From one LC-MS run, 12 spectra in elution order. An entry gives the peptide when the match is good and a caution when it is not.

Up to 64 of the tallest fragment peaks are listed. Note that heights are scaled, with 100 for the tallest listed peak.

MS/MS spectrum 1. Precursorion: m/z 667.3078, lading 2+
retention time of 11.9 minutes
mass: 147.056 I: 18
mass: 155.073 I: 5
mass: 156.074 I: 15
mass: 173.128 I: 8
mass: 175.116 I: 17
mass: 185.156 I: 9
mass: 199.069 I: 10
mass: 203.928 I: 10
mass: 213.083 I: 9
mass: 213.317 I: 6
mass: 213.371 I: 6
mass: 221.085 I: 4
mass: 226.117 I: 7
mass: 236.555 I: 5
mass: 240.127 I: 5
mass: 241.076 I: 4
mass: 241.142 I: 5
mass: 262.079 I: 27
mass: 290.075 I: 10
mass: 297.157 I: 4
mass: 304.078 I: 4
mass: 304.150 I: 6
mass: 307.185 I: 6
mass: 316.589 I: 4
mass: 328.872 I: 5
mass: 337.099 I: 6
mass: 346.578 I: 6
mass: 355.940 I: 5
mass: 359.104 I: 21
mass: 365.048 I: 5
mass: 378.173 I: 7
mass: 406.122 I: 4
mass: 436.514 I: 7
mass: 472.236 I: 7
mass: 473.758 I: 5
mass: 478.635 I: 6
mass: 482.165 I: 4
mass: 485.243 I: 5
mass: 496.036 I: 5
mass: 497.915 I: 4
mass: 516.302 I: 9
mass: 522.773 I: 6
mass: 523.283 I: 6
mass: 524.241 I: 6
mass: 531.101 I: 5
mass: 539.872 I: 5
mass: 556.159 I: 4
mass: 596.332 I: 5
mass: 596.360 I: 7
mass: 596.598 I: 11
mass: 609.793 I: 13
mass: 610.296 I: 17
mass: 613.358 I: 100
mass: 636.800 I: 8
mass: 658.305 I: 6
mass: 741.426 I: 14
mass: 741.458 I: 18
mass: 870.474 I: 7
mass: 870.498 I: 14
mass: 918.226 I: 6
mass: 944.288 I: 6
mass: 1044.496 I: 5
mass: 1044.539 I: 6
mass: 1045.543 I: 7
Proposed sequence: DC[+71.0371]C[+71.0371]EKPIVER, probability 90%
Peak labels: 175.116 y(1), 262.079 a(2), 290.075 b(2), 304.150 y(2), 307.185 y(5)(2+), 516.302 y(4), 522.773 y(8)(2+), 523.283 y(8)(2+) iso1, 596.332 y(5)-17, 609.793 y(9)(2+), 610.296 y(9)(2+) iso1, 613.358 y(5), 658.305 precursor-18(2+), 741.458 y(6), 870.498 y(7), 1044.539 y(8), 1045.543 y(8) iso1

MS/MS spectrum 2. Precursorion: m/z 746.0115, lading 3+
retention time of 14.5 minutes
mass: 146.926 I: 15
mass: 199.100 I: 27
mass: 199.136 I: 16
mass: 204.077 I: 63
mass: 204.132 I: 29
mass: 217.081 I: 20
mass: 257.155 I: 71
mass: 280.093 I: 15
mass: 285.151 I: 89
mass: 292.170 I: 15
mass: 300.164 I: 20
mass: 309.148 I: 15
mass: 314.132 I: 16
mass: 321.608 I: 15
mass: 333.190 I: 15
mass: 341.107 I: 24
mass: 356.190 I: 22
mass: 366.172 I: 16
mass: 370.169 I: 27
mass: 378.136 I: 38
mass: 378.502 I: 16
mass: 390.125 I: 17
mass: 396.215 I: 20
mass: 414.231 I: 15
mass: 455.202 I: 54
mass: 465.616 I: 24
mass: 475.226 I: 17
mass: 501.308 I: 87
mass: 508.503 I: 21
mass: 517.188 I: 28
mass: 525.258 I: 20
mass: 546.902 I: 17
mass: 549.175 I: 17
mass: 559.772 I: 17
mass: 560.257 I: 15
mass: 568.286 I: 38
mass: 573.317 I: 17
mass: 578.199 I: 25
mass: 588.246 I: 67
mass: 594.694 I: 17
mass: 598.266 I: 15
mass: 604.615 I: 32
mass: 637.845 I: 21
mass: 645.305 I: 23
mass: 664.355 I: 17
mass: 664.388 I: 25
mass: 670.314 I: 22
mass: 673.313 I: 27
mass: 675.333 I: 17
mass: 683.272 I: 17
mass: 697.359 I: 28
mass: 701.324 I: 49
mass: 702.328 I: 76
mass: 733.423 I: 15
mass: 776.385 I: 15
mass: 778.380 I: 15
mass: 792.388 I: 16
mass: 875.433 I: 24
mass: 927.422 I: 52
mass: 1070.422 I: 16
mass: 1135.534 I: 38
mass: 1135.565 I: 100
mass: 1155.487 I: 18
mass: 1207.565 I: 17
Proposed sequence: C[+71.0371]RQEIPEIDC[+71.0371]DQYPTRK, probability 90%
Peak labels: 455.202 b(7)-18(2+), 501.308 y(4), 560.257 a(4), 588.246 b(4), 701.324 b(5), 927.422 b(7)

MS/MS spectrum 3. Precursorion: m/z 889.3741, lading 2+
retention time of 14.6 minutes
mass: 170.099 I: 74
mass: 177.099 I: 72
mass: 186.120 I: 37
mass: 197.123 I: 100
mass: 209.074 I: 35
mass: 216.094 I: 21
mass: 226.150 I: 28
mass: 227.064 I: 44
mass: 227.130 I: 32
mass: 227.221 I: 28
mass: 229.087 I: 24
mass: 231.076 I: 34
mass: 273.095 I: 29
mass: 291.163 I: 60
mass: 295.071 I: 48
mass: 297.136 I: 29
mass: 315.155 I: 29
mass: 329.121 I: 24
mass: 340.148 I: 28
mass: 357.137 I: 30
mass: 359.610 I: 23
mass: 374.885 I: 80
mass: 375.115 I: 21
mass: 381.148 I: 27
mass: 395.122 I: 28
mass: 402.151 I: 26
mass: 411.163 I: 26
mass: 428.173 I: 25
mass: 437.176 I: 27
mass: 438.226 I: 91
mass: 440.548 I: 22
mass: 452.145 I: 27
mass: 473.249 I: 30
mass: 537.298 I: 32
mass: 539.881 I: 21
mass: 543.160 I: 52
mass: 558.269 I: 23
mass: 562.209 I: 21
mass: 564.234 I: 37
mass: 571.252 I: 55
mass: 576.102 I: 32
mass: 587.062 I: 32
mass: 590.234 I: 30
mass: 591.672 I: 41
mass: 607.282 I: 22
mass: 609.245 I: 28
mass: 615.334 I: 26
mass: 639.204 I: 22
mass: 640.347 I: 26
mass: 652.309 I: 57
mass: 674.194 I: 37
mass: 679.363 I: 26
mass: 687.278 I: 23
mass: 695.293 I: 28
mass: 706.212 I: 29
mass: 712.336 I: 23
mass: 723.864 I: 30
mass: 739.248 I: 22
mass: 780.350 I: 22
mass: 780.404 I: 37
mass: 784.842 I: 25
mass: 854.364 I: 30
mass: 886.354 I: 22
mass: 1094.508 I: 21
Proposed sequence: M[+15.9949]M[+15.9949]SNLC[+71.0371]SQQDVFSGK, probability 90%
Peak labels: 186.120 y(2)-18, 231.076 b(2)-64, 291.163 y(3), 295.071 b(2), 438.226 y(4), 537.298 y(5), 609.245 b(5), 652.309 y(6), 780.404 y(7)

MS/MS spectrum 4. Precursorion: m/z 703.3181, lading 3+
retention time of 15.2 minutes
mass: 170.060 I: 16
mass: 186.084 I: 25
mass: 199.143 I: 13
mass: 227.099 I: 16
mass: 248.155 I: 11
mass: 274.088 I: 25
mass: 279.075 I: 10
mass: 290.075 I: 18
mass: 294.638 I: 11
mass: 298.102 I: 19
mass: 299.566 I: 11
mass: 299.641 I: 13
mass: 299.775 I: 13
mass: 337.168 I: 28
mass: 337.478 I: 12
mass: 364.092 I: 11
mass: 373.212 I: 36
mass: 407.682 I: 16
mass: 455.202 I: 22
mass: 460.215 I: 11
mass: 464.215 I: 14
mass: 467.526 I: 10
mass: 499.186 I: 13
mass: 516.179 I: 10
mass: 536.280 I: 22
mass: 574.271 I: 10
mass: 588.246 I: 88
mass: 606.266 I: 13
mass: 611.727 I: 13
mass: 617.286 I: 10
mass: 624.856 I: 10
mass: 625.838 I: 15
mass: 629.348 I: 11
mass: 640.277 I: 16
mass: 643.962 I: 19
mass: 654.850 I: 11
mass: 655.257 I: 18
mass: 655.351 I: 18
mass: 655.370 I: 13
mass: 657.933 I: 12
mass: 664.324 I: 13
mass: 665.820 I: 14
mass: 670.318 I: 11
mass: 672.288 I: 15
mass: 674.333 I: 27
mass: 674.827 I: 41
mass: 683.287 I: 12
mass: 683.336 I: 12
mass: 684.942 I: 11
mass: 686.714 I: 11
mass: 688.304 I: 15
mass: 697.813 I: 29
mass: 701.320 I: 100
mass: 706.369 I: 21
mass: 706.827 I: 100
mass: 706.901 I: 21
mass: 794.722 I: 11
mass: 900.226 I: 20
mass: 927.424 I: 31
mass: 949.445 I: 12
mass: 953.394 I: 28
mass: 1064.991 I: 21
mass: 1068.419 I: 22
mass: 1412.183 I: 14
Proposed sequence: C[+71.0371]RQEIPEIDC[+71.0371]DQYPTR, probability 90%
Peak labels: 373.212 y(3), 455.202 b(7)-18(2+), 464.215 b(7)(2+), 536.280 y(4), 588.246 b(4), 664.324 y(5), 683.336 b(5)-18, 701.320 b(5), 927.424 b(7), 953.394 y(7), 1068.419 y(8)

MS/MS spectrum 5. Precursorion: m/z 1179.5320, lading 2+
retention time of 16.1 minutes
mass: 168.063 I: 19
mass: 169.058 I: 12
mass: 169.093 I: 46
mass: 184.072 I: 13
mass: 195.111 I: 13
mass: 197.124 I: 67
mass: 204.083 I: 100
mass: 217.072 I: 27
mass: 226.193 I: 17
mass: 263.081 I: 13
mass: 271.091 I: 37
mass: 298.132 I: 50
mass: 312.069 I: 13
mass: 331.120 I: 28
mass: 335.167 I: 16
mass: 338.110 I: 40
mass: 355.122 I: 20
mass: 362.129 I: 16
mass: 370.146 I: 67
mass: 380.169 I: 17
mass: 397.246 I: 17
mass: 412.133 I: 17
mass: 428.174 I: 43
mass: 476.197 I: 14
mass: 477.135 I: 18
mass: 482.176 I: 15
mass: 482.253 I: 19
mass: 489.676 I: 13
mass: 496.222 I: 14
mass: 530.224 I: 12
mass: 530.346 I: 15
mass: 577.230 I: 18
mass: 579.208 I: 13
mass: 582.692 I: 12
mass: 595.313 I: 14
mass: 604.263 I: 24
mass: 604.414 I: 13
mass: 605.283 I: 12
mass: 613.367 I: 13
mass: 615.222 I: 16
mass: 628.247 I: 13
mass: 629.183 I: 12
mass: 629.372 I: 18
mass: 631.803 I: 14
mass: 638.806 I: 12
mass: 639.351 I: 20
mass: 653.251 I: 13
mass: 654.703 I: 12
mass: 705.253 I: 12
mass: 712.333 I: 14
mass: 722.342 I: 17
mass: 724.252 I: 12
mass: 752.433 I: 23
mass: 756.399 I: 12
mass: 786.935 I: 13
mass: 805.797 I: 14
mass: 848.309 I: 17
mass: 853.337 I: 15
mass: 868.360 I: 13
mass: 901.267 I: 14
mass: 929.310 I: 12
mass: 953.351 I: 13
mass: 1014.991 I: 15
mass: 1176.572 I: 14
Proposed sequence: TDNPAEC[+71.0371]YANAQEQLNQHIK, probability 90%
Peak labels: 331.120 b(3), 397.246 y(3), 428.174 b(4), 482.176 b(5)-17, 628.247 b(6), 639.351 y(5), 752.433 y(6)

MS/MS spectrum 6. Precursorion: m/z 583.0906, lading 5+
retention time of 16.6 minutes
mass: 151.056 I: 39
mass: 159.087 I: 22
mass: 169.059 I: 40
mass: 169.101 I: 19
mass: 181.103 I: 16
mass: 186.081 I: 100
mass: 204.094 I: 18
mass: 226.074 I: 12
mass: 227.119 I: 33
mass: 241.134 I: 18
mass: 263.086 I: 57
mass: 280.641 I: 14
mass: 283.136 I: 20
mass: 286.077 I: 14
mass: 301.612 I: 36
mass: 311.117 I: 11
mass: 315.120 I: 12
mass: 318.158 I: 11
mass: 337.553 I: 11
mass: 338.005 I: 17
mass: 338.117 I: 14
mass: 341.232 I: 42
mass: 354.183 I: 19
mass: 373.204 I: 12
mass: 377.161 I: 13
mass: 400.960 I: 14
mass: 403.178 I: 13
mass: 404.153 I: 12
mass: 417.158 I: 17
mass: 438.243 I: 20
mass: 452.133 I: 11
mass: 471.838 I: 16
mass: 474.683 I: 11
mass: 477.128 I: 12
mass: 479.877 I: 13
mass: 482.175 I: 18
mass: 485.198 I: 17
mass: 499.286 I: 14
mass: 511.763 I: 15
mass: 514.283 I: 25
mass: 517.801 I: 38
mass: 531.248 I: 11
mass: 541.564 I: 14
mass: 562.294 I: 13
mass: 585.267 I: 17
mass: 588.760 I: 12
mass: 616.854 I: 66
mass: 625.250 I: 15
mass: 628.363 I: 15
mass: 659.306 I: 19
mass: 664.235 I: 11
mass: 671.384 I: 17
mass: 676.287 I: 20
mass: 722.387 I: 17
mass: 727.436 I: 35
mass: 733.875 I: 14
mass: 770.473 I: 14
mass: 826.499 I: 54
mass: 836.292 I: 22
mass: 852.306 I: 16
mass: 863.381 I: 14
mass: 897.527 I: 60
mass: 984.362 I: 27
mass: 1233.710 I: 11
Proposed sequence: ANVMDYREC[+71.0371]NLAEVPTHAVVVRPEK, probability 90%
Peak labels: 169.059 b(2)-17, 186.081 b(2), 373.204 y(3), 517.801 y(9)(2+), 616.854 y(11)(2+), 625.250 b(10)-18(2+), 628.363 y(5), 676.287 b(6)-18, 722.387 y(13)-17(2+), 727.436 y(6), 826.499 y(7), 897.527 y(8)

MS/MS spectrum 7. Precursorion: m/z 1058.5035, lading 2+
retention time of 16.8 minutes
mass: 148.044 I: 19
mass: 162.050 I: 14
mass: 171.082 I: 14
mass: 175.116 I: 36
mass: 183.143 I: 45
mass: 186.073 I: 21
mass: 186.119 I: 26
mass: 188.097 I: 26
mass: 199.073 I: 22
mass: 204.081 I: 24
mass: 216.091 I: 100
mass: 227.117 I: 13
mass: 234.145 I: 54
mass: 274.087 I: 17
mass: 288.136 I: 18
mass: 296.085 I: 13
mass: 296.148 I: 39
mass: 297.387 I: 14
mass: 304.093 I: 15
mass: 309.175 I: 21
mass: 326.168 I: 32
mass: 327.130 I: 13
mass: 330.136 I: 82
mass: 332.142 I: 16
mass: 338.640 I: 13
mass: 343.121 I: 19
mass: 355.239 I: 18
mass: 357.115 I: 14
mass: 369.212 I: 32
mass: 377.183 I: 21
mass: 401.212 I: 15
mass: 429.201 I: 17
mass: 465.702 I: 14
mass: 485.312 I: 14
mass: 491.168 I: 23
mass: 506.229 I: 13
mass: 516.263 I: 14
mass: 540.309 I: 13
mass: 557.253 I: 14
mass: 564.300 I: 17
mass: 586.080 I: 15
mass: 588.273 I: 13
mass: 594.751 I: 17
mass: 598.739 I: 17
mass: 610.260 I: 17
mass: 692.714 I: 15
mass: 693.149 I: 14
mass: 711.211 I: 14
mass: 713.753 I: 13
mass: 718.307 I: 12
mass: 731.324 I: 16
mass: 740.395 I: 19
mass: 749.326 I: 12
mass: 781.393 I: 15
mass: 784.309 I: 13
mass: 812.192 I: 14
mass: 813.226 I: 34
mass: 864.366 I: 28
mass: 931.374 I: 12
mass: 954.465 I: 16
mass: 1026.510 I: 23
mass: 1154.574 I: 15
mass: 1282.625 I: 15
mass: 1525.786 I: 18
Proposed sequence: SQNVYELQEAGIGGIC[+71.0371]HAR, probability 90%
Peak labels: 175.116 y(1), 188.097 a(2), 199.073 b(2)-17, 216.091 b(2), 330.136 b(3), 401.212 a(4), 429.201 b(4), 557.253 y(4), 954.465 y(9), 1154.574 y(11), 1282.625 y(12)

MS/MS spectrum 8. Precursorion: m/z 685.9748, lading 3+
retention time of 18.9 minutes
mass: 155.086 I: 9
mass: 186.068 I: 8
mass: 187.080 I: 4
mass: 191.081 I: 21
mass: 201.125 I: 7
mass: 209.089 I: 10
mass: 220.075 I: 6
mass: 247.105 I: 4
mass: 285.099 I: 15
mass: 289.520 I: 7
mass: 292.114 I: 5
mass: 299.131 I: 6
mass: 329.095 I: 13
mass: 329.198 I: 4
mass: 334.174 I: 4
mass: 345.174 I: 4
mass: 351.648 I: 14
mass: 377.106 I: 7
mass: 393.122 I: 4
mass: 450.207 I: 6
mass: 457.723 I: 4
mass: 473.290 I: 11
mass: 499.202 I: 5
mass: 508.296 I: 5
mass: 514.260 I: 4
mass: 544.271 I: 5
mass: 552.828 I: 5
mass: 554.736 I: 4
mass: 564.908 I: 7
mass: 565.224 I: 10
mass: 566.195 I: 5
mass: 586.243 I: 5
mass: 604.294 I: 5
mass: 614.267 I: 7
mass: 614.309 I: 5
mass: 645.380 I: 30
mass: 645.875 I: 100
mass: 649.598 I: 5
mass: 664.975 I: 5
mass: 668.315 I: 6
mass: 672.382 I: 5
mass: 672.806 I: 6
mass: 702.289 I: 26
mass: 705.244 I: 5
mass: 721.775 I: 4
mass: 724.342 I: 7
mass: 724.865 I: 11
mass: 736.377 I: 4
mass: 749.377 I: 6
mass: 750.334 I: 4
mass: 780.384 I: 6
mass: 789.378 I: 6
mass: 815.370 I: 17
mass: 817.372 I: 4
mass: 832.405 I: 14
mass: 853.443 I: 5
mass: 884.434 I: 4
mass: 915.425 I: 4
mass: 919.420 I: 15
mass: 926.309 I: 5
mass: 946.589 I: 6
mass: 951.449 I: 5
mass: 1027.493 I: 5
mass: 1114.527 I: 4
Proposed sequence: M[+15.9949]AC[+71.0371]SEGYLSIVIHDTC[+71.0371]R, probability 90%
Peak labels: 191.081 a(2), 334.174 int(GYL), 351.648 y(5)(2+), 393.122 b(3), 450.207 y(3), 457.723 y(7)(2+), 514.260 y(8)(2+), 565.224 y(4), 614.309 y(10)(2+), 702.289 y(5), 780.384 y(13)-17(2+), 815.370 y(6), 832.405 y(14)(2+), 919.420 y(15)(2+)

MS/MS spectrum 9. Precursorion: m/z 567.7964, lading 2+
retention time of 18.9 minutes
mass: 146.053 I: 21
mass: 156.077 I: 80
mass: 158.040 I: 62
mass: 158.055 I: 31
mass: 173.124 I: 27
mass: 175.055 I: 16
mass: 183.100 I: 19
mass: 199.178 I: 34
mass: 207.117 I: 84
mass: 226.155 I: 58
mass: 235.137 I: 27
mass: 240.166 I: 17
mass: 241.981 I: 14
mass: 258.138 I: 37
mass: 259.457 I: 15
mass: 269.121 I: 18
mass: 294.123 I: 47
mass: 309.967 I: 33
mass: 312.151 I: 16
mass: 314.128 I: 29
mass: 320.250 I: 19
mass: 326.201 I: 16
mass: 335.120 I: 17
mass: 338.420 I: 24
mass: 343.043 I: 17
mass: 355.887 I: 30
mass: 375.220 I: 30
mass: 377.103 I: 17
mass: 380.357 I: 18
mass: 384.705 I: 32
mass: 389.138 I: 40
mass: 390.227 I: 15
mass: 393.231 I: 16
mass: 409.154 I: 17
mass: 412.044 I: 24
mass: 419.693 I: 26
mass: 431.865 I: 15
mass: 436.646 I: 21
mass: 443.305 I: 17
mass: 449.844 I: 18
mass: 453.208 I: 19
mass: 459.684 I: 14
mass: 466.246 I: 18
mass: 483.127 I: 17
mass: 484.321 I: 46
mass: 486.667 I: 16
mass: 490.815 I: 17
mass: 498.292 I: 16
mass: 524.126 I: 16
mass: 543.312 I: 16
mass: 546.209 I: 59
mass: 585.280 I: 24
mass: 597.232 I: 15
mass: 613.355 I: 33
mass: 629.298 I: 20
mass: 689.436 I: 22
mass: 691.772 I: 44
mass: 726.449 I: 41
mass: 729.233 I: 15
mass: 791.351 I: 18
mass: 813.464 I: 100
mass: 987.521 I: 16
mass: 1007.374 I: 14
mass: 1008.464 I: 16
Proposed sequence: C[+71.0371]FSIEPVLR, probability 90%
Peak labels: 294.123 a(2), 409.154 b(3), 484.321 y(4), 613.355 y(5), 726.449 y(6), 813.464 y(7)

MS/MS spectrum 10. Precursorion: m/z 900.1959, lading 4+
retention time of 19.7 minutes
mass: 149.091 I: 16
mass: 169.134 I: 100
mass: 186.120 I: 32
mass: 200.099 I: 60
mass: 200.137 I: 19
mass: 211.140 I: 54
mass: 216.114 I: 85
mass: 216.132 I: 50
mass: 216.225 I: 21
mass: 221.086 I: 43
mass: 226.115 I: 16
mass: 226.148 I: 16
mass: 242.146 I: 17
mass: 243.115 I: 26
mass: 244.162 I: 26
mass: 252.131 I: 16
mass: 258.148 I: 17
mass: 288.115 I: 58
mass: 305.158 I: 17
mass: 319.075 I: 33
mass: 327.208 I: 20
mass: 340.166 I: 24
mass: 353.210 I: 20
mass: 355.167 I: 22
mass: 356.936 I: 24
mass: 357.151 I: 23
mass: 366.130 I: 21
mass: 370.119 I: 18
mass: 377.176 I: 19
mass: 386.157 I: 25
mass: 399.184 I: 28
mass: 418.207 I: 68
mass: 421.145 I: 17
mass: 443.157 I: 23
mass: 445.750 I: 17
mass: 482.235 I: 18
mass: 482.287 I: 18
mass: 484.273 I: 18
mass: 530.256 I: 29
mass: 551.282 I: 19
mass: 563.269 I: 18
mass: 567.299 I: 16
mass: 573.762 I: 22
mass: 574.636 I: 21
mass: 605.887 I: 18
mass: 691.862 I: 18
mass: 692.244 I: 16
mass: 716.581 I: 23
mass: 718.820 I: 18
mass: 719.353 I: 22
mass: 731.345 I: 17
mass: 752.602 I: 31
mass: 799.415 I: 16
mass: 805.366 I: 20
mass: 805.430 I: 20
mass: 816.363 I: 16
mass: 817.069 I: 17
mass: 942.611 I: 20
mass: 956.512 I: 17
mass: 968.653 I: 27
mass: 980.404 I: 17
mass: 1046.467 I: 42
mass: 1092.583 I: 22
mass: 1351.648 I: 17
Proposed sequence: IQKNPVLQQVAC[+71.0371]LGYSSVVNRYC[+71.0371]SQTSAC[+71.0371]PK, probability 60%
Peak labels: 226.148 y(2)-18, 242.146 b(2), 244.162 y(2), 353.210 b(3)-17, 418.207 y(3), 484.273 b(4), 805.366 y(7), 1046.467 y(18)(2+)

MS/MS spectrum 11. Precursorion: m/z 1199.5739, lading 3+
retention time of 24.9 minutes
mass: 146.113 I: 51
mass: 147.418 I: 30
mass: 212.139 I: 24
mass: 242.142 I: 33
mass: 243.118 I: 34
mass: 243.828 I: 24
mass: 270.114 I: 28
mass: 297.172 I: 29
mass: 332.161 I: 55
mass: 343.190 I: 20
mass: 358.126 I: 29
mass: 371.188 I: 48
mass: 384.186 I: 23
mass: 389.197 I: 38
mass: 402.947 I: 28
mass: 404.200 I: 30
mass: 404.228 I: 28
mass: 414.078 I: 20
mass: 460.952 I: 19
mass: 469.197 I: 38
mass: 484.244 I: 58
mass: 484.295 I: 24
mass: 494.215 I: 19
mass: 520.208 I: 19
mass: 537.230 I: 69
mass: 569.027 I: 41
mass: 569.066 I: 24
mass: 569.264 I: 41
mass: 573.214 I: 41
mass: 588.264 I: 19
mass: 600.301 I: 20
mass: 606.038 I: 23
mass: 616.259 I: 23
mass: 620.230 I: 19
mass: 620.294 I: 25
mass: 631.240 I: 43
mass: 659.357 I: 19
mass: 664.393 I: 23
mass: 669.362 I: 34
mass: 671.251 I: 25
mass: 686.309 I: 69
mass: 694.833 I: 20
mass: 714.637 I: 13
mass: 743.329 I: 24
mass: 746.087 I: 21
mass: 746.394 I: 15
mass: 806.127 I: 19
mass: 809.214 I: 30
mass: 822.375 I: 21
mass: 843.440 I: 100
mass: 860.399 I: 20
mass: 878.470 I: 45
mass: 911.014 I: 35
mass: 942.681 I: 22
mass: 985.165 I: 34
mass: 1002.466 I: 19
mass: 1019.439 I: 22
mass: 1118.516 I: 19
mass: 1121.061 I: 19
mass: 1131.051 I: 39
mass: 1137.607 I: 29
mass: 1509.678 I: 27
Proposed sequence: GAIEWEGIESGSVEQAVAKFFSASC[+71.0371]VPGATIEQK, probability 60%
Peak labels: 242.142 b(3), 343.190 a(4), 371.188 b(4), 404.200 y(3), 600.301 y(5)-18, 686.309 b(6), 743.329 b(7), 746.394 y(7), 843.440 y(8), 1118.516 b(21)(2+)

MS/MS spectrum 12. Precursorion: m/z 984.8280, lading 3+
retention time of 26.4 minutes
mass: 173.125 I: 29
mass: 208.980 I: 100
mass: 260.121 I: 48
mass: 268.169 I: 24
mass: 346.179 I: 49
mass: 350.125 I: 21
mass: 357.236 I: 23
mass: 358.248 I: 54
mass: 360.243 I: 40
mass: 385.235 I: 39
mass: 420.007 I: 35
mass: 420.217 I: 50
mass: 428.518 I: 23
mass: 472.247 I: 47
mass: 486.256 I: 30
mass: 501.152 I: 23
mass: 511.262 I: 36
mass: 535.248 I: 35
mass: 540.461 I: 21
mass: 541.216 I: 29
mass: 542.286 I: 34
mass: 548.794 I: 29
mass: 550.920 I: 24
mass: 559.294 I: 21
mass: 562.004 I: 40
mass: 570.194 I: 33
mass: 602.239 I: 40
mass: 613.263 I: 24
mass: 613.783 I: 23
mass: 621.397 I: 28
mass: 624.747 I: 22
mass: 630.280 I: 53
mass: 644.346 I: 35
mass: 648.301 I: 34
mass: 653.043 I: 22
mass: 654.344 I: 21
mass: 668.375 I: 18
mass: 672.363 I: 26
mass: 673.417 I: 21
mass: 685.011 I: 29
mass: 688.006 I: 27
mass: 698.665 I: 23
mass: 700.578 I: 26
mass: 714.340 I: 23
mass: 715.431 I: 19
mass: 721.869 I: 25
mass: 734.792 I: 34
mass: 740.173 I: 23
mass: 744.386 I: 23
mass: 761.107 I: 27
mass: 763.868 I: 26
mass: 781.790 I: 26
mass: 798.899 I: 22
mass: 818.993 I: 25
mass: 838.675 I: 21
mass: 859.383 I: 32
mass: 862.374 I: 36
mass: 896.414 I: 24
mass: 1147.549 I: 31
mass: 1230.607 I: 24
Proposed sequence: ATLVC[+71.0371]LINDFYPSPVTVDWVIDGSTR, probability 90%
Peak labels: 268.169 b(3)-18, 346.179 y(3)-17, 385.235 b(4), 420.217 y(4), 535.248 y(5), 559.294 b(5), 648.301 y(6), 654.344 b(6)-18, 672.363 b(6), 714.340 y(13)-17(2+), 896.414 y(16)(2+), 1147.549 y(10), 1230.607 y(11)-18

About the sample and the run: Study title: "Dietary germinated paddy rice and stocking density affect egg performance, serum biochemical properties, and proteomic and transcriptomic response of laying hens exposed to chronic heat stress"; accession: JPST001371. The sample was prepared from Gallus gallus. Recorded for this sample: strain: Hy-line Brown; material: serum; heat stress: chronic cyclic 27-35 °C; method: nanoLC-MS/MS Q-TOF positive mode. The digestion used trypsin.